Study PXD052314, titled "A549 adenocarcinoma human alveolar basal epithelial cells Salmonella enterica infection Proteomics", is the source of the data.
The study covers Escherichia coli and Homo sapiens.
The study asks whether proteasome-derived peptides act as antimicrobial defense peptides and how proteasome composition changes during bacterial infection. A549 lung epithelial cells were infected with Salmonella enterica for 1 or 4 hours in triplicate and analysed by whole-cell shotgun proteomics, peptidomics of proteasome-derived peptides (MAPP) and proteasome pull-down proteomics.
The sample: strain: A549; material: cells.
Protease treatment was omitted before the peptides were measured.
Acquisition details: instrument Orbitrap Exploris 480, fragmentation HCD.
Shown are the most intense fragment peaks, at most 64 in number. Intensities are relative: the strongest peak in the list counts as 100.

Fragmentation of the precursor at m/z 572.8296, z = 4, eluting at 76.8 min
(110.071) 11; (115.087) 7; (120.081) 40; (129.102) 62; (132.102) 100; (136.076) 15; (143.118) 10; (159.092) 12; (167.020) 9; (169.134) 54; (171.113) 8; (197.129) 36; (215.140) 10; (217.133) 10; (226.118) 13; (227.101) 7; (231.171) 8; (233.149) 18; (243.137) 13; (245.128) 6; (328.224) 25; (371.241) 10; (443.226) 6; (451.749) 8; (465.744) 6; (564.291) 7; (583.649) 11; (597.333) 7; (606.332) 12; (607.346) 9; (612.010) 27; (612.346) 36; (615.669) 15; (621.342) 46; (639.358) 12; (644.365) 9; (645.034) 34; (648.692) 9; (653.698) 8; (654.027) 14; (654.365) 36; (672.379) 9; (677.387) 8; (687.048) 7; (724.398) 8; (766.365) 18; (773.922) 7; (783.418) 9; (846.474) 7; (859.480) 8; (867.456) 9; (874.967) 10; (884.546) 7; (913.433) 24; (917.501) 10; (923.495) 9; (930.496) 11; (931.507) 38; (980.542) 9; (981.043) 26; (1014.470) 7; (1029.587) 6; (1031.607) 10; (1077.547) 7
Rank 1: KNKPEWFFKKNPFGLVPVL
Certainty: secure
Mods: none | Formula: C114H170N26O24 | Calculated monoisotopic mass: 2287.2881 Da | Precursor mass error: +0.5 ppm | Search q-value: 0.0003 | Neutral mass: 2287.289 Da
Assigned peaks: [(132.102, "y1"), (169.134, "int(VP-CO)"), (621.342, "b15 3+"), (120.081, "immonium F"), (931.507, "b15 2+"), (197.129, "int(VP)"), (654.365, "b16 3+"), (981.043, "b16 2+"), (328.224, "y3"), (226.118, "b2-NH3"), (159.092, "immonium W"), (930.496, "b7"), (583.649, "b14 3+"), (143.118, "int(GL-CO)"), (217.133, "int(PF-CO)"), (371.241, "b3"), (874.967, "b14 2+"), (783.418, "b6"), (724.398, "b11 2+"), (231.171, "y2"), (171.113, "int(GL)"), (846.474, "y14 2+"), (227.101, "int(PE)"), (1077.547, "b8"), (597.333, "b5"), (1029.587, "b17 2+"), (245.128, "int(PF)"), (465.744, "b7 2+")]